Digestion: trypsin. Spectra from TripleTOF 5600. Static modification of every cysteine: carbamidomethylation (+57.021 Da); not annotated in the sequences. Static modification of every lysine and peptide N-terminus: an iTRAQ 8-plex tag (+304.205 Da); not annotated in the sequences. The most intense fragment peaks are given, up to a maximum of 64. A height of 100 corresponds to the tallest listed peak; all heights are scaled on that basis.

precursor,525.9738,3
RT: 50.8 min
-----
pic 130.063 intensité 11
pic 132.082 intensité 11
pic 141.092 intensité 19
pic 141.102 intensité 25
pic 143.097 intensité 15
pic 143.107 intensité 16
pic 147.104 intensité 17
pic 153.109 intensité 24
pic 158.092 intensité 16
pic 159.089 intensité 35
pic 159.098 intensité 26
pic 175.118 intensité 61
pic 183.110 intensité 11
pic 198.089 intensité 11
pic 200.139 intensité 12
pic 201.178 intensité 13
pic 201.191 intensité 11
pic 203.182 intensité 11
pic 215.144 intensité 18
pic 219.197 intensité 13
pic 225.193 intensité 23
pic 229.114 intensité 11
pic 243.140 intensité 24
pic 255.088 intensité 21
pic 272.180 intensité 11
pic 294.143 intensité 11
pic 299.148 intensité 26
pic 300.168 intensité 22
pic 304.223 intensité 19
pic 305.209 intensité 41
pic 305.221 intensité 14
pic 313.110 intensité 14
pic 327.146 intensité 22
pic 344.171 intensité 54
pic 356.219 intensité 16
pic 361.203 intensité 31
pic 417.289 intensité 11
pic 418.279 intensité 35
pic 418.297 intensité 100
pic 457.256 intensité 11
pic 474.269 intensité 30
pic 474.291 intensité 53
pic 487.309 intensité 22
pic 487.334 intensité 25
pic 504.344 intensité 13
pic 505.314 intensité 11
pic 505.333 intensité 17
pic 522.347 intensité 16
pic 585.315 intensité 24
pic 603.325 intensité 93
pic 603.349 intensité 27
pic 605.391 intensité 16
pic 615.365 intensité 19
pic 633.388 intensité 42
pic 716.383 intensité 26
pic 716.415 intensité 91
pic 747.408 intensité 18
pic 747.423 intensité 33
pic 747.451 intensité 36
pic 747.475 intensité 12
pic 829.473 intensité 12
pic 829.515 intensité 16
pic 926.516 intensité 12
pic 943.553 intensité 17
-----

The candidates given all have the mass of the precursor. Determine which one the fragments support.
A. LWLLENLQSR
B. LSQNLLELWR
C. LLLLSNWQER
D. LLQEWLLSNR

Answer: B

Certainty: 99%
Annotation: y1 (175.118); y2 (361.203); y3 (474.291); y4 (603.325); y5 (716.415); y7 (943.553); b1 (418.297); b2 (505.333); b3 (633.388); b4 (747.423); y1-NH3 (158.092); y2-NH3 (344.171); y3-NH3 (457.256); y4-H2O (585.315); y7-NH3 (926.516); b2-H2O (487.309); b3-H2O (615.365); a3 (605.391); int(LLE) (356.219)